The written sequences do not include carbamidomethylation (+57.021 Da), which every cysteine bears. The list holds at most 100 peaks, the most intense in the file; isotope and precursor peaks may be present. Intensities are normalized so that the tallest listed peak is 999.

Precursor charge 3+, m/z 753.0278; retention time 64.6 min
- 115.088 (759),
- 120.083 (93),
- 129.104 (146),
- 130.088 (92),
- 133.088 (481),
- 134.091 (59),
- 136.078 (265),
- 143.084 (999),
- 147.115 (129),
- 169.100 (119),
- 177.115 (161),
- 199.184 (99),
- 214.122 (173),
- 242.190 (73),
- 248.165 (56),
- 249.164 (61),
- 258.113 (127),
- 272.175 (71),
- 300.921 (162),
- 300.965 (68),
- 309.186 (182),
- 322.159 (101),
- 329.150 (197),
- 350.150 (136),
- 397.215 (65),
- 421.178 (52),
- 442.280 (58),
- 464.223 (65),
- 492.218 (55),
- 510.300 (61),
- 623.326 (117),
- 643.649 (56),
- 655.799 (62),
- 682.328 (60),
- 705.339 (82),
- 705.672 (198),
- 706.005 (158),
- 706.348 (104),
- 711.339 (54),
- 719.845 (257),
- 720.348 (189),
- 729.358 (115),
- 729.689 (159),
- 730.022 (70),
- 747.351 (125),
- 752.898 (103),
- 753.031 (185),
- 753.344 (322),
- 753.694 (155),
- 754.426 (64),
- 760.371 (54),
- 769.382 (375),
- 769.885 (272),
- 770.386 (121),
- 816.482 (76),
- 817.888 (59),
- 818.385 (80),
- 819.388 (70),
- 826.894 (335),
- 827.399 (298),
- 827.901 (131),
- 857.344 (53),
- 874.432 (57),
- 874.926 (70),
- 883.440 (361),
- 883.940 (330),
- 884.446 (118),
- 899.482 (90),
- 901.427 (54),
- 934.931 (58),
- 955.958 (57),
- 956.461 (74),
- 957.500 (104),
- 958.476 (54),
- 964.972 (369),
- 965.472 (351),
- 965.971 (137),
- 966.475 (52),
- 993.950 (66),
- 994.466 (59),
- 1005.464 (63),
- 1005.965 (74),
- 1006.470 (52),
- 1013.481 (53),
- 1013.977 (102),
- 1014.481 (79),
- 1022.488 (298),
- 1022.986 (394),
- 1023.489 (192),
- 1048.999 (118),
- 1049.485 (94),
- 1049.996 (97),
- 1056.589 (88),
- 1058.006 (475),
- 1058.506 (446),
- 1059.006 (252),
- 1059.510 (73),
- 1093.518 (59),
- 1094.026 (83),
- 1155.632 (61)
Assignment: AAADYLDVPLYQYLGGFNTK, carrying a calcium ion in place of two protons (+37.947 Da) at an undetermined site
Probability correct: 90%
Ion assignments: a2 115.088, immonium F 120.083, y1-H2O 129.104, y1-NH3 130.088, immonium Y 136.078, b2 143.084, y1 147.115, b3 214.122, y2 248.165, internal AAD 258.113, b4 329.150, internal AADY 421.178, a5 464.223, b5 492.218, y6 623.326, y18^3 705.672, y18^3+i 706.005, y19^3 729.358, y19^3+i 729.689, y19^3+2i 730.022, parent-NH3^3 747.351, parent^3 753.031, y14-H2O^2 817.888, y14-NH3^2 818.385, y14^2 826.894, y14^2+i 827.399, y14^2+2i 827.901, b8 857.344, y15-H2O^2 874.432, y15-NH3^2 874.926, y15^2 883.440, y15^2+i 883.940, y15^2+2i 884.446, y8 899.482, y16-H2O^2 955.958, y16-NH3^2 956.461, y16^2 964.972, y16^2+i 965.472, y16^2+2i 965.971, y16^2+3i 966.475, y17-H2O^2 1013.481, y17-NH3^2 1013.977, y17-NH3^2+i 1014.481, y17^2 1022.488, y17^2+i 1022.986, y17^2+2i 1023.489, y18-H2O^2 1048.999, y18-NH3^2 1049.485, y18-NH3^2+i 1049.996, y18^2 1058.006, y18^2+i 1058.506, y18^2+2i 1059.006, y18^2+3i 1059.510, y19^2 1093.518, y19^2+i 1094.026

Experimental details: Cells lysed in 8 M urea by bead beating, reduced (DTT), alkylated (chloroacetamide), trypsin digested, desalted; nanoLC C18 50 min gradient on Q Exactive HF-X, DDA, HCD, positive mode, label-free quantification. Experimental condition: material: bacterial cells; medium: meat simulation medium; time: exponential growth phase. Digest: trypsin. Mass spectrometer Q Exactive HF-X, fragmentation HCD.